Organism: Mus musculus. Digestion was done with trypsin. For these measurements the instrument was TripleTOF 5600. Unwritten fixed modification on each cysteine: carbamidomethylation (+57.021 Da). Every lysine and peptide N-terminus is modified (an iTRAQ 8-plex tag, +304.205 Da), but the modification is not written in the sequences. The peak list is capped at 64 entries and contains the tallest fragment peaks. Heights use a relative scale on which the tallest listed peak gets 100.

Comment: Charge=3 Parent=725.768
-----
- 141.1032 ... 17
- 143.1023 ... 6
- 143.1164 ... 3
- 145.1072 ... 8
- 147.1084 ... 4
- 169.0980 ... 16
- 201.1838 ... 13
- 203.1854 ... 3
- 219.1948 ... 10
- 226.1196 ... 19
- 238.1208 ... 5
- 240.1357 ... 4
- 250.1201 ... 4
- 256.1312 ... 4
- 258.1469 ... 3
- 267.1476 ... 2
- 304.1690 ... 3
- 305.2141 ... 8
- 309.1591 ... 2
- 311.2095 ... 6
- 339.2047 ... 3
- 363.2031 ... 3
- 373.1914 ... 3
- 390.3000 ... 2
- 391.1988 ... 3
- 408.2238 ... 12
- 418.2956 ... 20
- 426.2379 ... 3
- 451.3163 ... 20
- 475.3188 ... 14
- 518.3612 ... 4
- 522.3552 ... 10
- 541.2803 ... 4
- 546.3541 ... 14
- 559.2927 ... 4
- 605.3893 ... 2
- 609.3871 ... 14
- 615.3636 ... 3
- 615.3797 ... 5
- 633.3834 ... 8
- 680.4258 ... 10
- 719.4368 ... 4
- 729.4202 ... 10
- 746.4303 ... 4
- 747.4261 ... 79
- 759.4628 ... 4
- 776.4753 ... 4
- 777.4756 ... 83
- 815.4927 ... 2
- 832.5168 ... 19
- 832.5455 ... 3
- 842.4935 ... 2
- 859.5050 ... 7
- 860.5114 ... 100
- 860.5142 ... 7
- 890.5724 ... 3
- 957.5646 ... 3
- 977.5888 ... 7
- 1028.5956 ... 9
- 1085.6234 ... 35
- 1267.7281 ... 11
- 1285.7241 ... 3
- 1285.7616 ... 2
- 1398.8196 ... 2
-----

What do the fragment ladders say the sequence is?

Precursor at m/z 725.768 and 3+, hence neutral mass 2174.282 Da.

Reading from the C-terminal end, the y series starts at water plus a proton (19.018):
y1 451.3163: +432.2985 = K(+304.21)
y2 522.3552: +71.0389 = A
y3 609.3871: +87.0319 = S
y4 680.4258: +71.0387 = A
y5 777.4756: +97.0498 = P
y6 890.5724: +113.0968 = L/I
y7 977.5888: +87.0164 = S
Last y ion to whole peptide (MH+): 1197.70 = unidentified residues

Stepping through the b ions from the N-terminus, beginning from a proton (1.007):
b1 418.2956: +417.2883 = L/I with the terminal +304.21
b2 475.3188: +57.0232 = G
b3 546.3541: +71.0353 = A
b4 633.3834: +87.0293 = S
b5 747.4261: +114.0427 = N
b6 860.5142: +113.0881 = L/I
b7 957.5646: +97.0504 = P
b8 1028.5956: +71.0310 = A
b9 1085.6234: +57.0278 = G
b11 1285.7241: +200.1007 = possibly L/I + S, or T + V
b12 1398.8196: +113.0955 = L/I

b 1085.6234 plus y 977.5888 differs from the neutral mass plus two protons by 113.08 = L/I

The peptide in the match is LGASNLPAGISLPASAK, at 2174.288 Da by calculation. The masses do not tell L from I, so that choice is not read from the ladders.

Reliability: 99%
Ion assignments: 451.3163 y(1) | 522.3552 y(2) | 609.3871 y(3) | 680.4258 y(4) | 777.4756 y(5) | 890.5724 y(6) | 977.5888 y(7) | 418.2956 b(1) | 475.3188 b(2) | 546.3541 b(3) | 633.3834 b(4) | 747.4261 b(5) | 860.5142 b(6) | 957.5646 b(7) | 1028.5956 b(8) | 1085.6234 b(9) | 1285.7241 b(11) | 1398.8196 b(12) | 759.4628 y(5)-H2O | 615.3797 b(4)-H2O | 729.4202 b(5)-H2O | 842.4935 b(6)-H2O | 1267.7281 b(11)-H2O | 390.3000 a(1) | 518.3612 a(3) | 605.3893 a(4) | 719.4368 a(5) | 832.5168 a(6) | 141.1032 internal PA-CO | 169.0980 internal PA | 226.1196 internal PAG | 339.2047 internal LPAG | 305.2141 whole tag